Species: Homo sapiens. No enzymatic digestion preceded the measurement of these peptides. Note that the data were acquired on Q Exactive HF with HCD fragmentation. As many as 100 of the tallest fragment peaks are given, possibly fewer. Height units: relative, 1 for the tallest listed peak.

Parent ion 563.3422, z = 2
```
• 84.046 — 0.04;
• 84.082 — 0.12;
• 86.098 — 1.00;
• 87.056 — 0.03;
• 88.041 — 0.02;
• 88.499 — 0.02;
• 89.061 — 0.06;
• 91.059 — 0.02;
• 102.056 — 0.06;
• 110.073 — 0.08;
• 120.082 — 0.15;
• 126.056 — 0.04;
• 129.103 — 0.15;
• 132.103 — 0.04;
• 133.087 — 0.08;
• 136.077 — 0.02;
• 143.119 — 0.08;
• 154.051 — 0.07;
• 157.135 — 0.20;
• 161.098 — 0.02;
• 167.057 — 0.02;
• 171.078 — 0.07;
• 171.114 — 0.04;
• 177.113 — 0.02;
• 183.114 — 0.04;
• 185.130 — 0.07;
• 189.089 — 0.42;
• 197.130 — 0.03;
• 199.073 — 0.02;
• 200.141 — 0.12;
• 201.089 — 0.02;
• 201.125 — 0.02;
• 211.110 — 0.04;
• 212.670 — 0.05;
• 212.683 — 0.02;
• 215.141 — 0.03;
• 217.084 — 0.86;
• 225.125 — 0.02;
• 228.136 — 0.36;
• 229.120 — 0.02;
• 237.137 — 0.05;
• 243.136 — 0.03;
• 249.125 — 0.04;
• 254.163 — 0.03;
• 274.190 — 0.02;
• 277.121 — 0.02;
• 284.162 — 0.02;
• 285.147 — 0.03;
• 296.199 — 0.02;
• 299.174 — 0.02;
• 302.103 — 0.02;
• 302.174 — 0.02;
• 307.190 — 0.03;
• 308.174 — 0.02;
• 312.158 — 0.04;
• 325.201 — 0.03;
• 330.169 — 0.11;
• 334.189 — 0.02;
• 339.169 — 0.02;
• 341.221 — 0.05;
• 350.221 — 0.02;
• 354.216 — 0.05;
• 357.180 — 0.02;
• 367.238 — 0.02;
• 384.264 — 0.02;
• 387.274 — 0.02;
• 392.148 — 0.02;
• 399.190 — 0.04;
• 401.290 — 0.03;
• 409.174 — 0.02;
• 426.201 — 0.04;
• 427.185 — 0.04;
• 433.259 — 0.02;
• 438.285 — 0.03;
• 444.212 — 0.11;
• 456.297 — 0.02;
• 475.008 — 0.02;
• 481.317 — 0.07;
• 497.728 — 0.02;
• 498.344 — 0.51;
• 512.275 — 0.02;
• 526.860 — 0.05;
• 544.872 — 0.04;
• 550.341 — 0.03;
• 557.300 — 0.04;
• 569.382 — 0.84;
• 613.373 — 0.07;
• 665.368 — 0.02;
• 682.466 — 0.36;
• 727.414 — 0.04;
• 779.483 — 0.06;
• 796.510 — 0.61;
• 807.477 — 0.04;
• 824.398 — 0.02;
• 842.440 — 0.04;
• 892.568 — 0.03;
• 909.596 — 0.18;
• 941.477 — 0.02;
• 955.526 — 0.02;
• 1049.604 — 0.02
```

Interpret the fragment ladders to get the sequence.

For precursor m/z 563.3422 and charge 2+: neutral mass 1124.670 Da.

Series: y; read from: C-terminus; start: water plus a proton (19.018):
y1 132.103: +113.085 = L/I
y3 401.290: +269.187 = a gap that could be L/I + R
y4 498.344: +97.054 = P
y5 569.382: +71.038 = A
y6 682.466: +113.084 = L/I
y7 796.510: +114.044 = N
y8 909.596: +113.086 = L/I
MH+ - last y ion: 216.08 = a gap that could be C + L/I, or D + T, or E + S

b-ion ladder, read starting at the N-terminus, from a single proton (1.007):
b2 217.084: +216.077 = a gap that could be C + L/I, or D + T, or E + S
b3 330.169: +113.085 = L/I
b4 444.212: +114.043 = N
b5 557.300: +113.088 = L/I

The steps fix <216.077>LNLAP<269.187>L, where a mass stands for residues that they leave open. Read L as L or I.

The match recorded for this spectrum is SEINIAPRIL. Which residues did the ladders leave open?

216.077: SE, 216.075 by calculation
269.187: RI, 269.185 by calculation
Calculated mass 1124.655 Da; observed 1124.670 Da.

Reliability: firm, 99%
Annotation:
E-18 immonium	84.046
L/I immonium	86.098
N immonium	87.056
E immonium	102.056
y(1)	132.103
int. IA-28	157.135
int. IA	185.130
a(2)	189.089
b(2)-18	199.073
int. IN-28	200.141
int. EI-28	215.141
b(2)	217.084
int. EI-18	225.125
int. IN	228.136
int. EI	243.136
int. PR	254.163
int. NIA	299.174
a(3)	302.174
b(3)-18	312.158
int. APR	325.201
b(3)	330.169
int. EIN-18	339.169
int. INI	341.221
int. EIN	357.180
y(3)-17	384.264
y(3)	401.290
b(4)-18	426.201
b(4)-17	427.185
int. IAPR	438.285
b(4)	444.212
y(4)-17	481.317
y(4)	498.344
b(5)	557.300
y(5)	569.382
y(6)	682.466
y(7)-17	779.483
y(7)	796.510
y(8)-17	892.568
y(8)	909.596
Likely co-fragmented peptide: GLLDNPELRV/2 at m/z 563.32, with b(2) 171.114, y(2) 274.190, y(3) 387.274, y(5) 613.373, y(6) 727.414, y(7) 842.440, y(8) 955.526